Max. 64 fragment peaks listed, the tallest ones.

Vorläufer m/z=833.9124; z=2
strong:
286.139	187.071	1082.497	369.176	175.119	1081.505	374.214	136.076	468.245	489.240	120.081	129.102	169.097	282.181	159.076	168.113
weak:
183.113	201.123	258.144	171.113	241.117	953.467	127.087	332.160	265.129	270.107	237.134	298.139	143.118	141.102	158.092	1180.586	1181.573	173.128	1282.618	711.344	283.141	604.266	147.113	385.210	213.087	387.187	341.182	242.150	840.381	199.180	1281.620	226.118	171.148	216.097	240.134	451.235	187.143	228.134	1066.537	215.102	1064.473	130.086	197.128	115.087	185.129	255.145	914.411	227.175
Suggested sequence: DAVVTVPAYFNDAQR at M+1
Conf.: 0.85
Monoisotopic mass: 1664.8158 Da
Ions assigned: 120.081: imm(F); 136.076: imm(Y); 141.102: internal-PA-28; 143.118: internal-AV-28; 158.092: y1-17; 159.076: a2; 169.097: internal-PA; 171.113: internal-AV; 173.128: internal-VT-28; 175.119: y1; 183.113: internal-VT-18; 187.071: b2; 197.128: internal-VP; 201.123: internal-VT; 258.144: a3; 286.139: b3; 332.160: internal-PAY; 374.214: y3; 385.210: b4; 468.245: b5-18; 489.240: y4; 1064.473: y9-17; 1081.505: y9; 1281.620: y11; 1282.618: y11+i

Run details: Protein cleavage by trypsin. How were the ions fragmented? By HCD.